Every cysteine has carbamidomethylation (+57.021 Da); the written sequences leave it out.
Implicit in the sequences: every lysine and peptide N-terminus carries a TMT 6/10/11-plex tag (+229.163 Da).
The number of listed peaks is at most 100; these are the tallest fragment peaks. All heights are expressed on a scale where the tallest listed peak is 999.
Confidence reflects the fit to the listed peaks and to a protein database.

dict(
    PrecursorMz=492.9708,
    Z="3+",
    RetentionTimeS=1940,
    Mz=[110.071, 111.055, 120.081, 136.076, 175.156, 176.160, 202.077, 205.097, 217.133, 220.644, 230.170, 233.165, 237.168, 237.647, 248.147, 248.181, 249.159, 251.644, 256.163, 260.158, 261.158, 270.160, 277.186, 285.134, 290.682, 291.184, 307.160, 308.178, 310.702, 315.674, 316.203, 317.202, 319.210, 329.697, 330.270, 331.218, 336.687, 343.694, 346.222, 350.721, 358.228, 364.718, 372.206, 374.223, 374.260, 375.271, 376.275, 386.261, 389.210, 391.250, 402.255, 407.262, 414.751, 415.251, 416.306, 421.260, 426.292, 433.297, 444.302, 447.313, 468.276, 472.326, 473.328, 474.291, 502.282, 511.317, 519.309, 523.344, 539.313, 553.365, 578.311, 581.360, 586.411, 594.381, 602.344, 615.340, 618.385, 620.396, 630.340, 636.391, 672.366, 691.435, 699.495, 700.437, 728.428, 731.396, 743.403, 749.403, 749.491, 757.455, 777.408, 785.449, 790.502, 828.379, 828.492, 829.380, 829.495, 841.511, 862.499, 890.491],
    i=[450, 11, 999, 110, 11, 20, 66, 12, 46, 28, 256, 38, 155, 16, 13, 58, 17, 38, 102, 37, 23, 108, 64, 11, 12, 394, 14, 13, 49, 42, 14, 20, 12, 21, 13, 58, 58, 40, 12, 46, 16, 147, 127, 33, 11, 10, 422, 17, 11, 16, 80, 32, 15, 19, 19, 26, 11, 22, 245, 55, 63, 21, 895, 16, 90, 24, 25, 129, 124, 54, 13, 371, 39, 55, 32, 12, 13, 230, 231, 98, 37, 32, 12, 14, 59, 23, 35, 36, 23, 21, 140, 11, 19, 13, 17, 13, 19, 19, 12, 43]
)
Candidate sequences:
* TLHFLYPK 99%
Modified residues: only the fixed ones | Chemical formula: C67[13C]8H115N13[15N]2O15 | Calculated monoisotopic mass: 1475.8906 Da | Matched intensity: 61% | Bonds covered: 7 of 7 | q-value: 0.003 | Observed mass: 1475.891 Da | Peptide ends: one end was not made by the enzyme
Peak annotations: {"376.275": "y1", "473.328": "y2", "237.168": "y2(2+)", "636.391": "y3", "331.218": "b1", "444.302": "b2", "581.360": "b3", "291.184": "b3(2+)", "728.428": "b4", "364.718": "b4(2+)", "841.511": "b5", "421.260": "b5(2+)", "618.385": "y3-18", "426.292": "b2-18", "416.306": "a2", "553.365": "a3", "700.437": "a4", "233.165": "internal-FL-28", "261.158": "internal-FL", "285.134": "internal-HF", "110.071": "H immonium", "120.081": "F immonium", "136.076": "Y immonium", "230.170": "cleaved tag"}

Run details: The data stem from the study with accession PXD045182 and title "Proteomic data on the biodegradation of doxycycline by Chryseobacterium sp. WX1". Sampled organism(s): Chryseobacterium sp. P567. Recorded for this sample: strain: WX1; material: cells; time: 24 h; medium: doxycycline degradation medium. The protein sample was treated with trypsin for digestion. Instrument: Orbitrap Exploris 480; fragmentation: HCD.